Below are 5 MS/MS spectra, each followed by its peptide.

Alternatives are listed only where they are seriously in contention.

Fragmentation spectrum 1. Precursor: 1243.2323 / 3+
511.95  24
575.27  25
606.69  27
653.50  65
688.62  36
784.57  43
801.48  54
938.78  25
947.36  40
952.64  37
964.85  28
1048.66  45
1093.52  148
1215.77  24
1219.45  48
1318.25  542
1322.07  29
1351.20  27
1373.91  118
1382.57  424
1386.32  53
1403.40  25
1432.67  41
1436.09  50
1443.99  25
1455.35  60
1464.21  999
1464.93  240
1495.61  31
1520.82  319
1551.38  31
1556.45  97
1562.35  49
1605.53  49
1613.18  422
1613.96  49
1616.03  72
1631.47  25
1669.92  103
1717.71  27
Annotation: 1432.67 = y12, 938.78 = y15^2 +EWK, 1318.25 = y21^2, 1382.57 = y22^2 +E, 1464.21 = y23^2 +Y, 1520.82 = y24^2 +I, 1556.45 = y25^2 +A, 1613.18 = y26^2 +N, 1669.92 = y27^2 +I, 688.62 = b6, 801.48 = b7 +I, 1093.52 = b9 +YE, 1562.35 = b25^2, 784.57 = b7-NH3, 1373.91 = y22-H2O^2 or y22-NH3^2
Best hit: FEIINAIYEPTEEEC[+71.0371]EWKPDEEDEISEELK
Estimated confidence: fairly confident
Protein match: Nucleosome assembly protein 1-like 1 (NAP1L1, P55209) | Precursor neutral mass: 3726.675 Da

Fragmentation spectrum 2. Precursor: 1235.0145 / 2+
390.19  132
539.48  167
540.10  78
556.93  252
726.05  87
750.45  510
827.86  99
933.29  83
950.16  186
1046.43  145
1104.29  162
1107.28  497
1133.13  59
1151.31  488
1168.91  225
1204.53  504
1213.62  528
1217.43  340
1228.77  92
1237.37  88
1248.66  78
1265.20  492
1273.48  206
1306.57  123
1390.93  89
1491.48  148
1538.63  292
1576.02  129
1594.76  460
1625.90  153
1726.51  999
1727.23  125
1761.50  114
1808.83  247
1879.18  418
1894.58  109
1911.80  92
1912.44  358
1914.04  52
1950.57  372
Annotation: 390.19 = y4, 950.16 = y9, 1265.20 = y12 +GEE, 1538.63 = y15 +DSA, 1726.51 = y17 +TS, 1912.44 = y18 +W, 556.93 = b5, 1046.43 = b9, 1204.53 = b11 +SA, 1808.83 = b16, 1950.57 = b18 +AA, 933.29 = y9-NH3, 1894.58 = y18-H2O, 540.10 = b5-NH3, 726.05 = b6-NH3, 1491.48 = a14
Best hit: DNLTLWTSDSAGEEC[+71.0371]DAAEGAEN
Estimated confidence: fairly confident
Protein match: 14-3-3 protein theta (YWHAQ, P27348) | Precursor neutral mass: 2468.014 Da

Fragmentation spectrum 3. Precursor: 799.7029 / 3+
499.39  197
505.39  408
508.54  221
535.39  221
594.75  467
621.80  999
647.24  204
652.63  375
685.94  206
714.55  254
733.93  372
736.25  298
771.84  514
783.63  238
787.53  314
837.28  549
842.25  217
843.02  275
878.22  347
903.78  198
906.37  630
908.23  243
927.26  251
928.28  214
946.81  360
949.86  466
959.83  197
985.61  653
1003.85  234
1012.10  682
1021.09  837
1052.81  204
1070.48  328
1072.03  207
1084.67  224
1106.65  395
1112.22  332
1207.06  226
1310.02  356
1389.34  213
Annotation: 505.39 = y4, 837.28 = y7 +GQM(+15.99), 908.23 = y8 +A, 842.25 = y17^2, 878.22 = y18^2 +A, 906.37 = y19^2 +G, 949.86 = y20^2 +S, 985.61 = y21^2 +A, 1021.09 = y22^2 +A, 1070.48 = y23^2 +V, 499.39 = b6, 714.55 = b9 +SGA, 927.26 = b12 +AAA, 535.39 = b14^2 +AA, 946.81 = b22^2, 1112.22 = b25^2 +SNE, 736.25 = y14^2 or b18-H2O^2
Best hit: GEAVAASGAAAAAAFGESAGQM(+15.99)SNER
Estimated confidence: fairly confident
Mass error: +8.6 ppm | Explained intensity: 47% | Protein match: Protein FAM177A1 (FAM177A1, Q8N128) | Precursor neutral mass: 2396.087 Da

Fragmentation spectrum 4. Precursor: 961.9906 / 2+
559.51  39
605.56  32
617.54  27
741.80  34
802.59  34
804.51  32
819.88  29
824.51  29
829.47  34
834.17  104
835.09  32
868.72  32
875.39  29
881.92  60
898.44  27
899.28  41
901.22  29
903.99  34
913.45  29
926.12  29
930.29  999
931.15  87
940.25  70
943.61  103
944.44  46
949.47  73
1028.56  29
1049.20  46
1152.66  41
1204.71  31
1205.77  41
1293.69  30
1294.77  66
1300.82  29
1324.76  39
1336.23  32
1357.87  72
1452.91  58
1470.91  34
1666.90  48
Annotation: 1357.87 = y11, 1470.91 = y12 +I, 1666.90 = y14 +PV, 834.17 = y14^2, 1300.82 = b12, 605.56 = y5-H2O, 1452.91 = y12-H2O
Best hit: AGKPVIC[+71.0371]ATQM[+15.9949]LESM[+15.9949]IK
Estimated confidence: fairly confident
Protein match: Pyruvate kinase PKM (PKM, P14618) | Precursor neutral mass: 1921.967 Da

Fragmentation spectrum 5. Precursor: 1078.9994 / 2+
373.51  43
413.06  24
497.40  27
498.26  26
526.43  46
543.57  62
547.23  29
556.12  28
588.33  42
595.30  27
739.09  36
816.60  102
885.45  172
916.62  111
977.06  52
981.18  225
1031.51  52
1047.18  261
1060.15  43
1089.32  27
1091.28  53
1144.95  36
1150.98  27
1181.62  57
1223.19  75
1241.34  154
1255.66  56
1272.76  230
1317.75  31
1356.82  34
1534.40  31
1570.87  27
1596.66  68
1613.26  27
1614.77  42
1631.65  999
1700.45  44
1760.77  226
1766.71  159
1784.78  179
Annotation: 373.51 = y3 +PEK, 543.57 = y5 +GL, 916.62 = y8 +DEE, 1031.51 = y9 +D, 1272.76 = y11 +QL, 1631.65 = y14 +PM(+15.99)D, 816.60 = y14^2, 1760.77 = y15 +E, 981.18 = y17^2 +TV, 885.45 = b8, 1241.34 = b11 +QLD, 1356.82 = b12 +D, 1784.78 = b16, 1255.66 = y11-NH3, 1596.66 = b14-H2O, 1766.71 = b16-H2O, 595.30 = a6
Best hit: PVTVEPM(+15.99)DQLDDEEGLPEK
Estimated confidence: fairly confident
Mass error: +0.5 ppm | Explained intensity: 73% | Precursor neutral mass: 2155.984 Da

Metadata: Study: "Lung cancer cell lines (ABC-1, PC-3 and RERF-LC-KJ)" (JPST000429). The specimen is from Homo sapiens. Proteins were subjected to digestion with trypsin. The instrument was LTQ Orbitrap, and the fragmentation method was CID. Expect fragment mass errors of up to 0.5 m/z.